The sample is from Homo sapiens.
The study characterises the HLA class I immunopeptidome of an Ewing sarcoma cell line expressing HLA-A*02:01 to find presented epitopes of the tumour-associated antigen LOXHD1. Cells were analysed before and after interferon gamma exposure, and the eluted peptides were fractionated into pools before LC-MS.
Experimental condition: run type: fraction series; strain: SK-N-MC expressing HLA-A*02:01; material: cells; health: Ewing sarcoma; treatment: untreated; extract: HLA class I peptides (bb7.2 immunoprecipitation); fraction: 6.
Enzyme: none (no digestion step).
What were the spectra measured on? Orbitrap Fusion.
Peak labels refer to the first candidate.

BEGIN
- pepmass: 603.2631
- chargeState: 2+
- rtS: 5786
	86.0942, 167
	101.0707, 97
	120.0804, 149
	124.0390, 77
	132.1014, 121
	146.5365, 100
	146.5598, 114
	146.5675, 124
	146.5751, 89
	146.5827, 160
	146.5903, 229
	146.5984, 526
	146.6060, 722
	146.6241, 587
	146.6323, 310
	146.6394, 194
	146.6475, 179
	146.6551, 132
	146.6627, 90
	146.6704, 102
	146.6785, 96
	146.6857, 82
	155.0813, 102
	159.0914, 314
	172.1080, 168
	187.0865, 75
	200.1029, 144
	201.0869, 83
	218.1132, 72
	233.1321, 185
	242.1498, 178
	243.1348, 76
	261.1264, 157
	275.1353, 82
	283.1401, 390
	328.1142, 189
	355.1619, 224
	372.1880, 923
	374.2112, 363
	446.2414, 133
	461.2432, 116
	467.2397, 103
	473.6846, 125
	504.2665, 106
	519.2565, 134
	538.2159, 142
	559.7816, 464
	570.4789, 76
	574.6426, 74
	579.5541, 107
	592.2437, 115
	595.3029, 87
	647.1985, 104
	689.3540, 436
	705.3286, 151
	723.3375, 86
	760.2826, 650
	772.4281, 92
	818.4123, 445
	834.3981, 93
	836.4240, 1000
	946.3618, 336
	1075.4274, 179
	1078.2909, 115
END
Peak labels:
132.1014,y1 +L
446.2414,y3 +WQ
647.1985,b6
760.2826,b7 +I
946.3618,b8 +W
242.1498,y2-H2O
243.1348,y2-NH3
101.0707,imm(Q)
159.0914,imm(W)
Suggested sequence: GM[+15.9949]DPDDIWQL [strong]
Molecular formula: C52H76N12O19S; Mass error: +3.8 ppm; Intensity explained: 15%; Backbone bonds with an ion: 4 of 9; Protein: Signal peptidase complex subunit 2 (SPCS2, Q15005); Location: 150-159; Taxon: Homo sapiens; Precursor neutral mass: 1204.512 Da; Order taken from the database: G1-D6